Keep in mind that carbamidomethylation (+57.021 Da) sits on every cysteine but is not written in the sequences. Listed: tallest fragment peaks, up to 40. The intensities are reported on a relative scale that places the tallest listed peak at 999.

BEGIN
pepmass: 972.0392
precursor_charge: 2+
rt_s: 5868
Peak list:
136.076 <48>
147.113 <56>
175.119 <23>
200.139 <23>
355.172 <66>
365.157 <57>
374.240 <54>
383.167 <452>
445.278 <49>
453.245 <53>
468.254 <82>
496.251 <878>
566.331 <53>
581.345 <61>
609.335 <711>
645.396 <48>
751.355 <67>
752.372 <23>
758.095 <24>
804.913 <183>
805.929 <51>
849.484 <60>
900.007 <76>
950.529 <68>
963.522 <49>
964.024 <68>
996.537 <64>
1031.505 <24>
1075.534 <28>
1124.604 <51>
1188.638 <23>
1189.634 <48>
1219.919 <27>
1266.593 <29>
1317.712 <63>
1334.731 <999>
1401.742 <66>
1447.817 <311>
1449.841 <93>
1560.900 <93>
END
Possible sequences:
  [+43.0058]-TTHLLPIQSTYSLANIK (0.90)
Modifications: carbamylation on the N-terminus
Monoisotopic mass: 1942.0524 Da
Precursor mass error: +5.9 ppm
Bond coverage: 11 of 16
Protein: NK-tumor recognition protein (NKTR, P30414)
Protein positions: 640-656
Residues whose order the peaks leave open: P6-I7, S9-Y11, S12-L13, N15-I16
Annotation: imm Y 136.08; y(1) 147.11; a(3) 355.17; b(3)-18 365.16; y(3) 374.24; b(3) 383.17; y(4) 445.28; a(4) 468.25; b(4) 496.25; a(5) 581.35; b(5) 609.34; y(6) 645.40; y(15)^2 849.48; y(16)^2 900.01; p-17^2 963.52; p-17^2 M+1 964.02; y(9) 996.54; y(10) 1124.60; y(12)-17 1317.71; y(12) 1334.73; y(13) 1447.82; y(14) 1560.90

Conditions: The origin of the sample is Homo sapiens. Sample conditions: strain: U2OS; treatment: hydroxyurea; time: 24 h; extract: His10-SUMO-2 conjugate purification (denaturing). Digestion was done with trypsin. Fragment ions were generated by HCD.